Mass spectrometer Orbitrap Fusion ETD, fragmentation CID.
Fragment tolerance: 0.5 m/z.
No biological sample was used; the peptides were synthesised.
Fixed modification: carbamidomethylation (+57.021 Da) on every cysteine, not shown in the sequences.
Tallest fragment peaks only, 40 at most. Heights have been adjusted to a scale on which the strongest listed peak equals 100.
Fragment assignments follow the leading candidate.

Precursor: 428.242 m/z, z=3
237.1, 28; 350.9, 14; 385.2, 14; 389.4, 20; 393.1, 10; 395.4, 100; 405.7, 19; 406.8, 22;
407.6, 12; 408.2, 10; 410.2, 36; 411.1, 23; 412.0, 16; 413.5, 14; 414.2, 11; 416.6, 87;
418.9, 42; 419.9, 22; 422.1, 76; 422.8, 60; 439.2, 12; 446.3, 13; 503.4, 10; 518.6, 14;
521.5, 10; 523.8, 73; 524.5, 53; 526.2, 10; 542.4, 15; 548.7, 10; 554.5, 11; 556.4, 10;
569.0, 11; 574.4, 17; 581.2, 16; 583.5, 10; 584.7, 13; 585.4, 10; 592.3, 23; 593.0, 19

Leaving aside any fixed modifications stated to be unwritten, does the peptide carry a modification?
No, there is none to report.

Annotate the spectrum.
395.4 [y11^3+] | 523.8 [y10^2+] | 422.8 [y8^2+] | 237.1 [b2] | 592.3 [y11^2+] | 574.4 [y5] | 581.2 [b6] | 446.3 [y4] | 439.2 [b4] | 569.0 [b11^2+]

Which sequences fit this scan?
VHSDAAKQVSIK
How sure: secure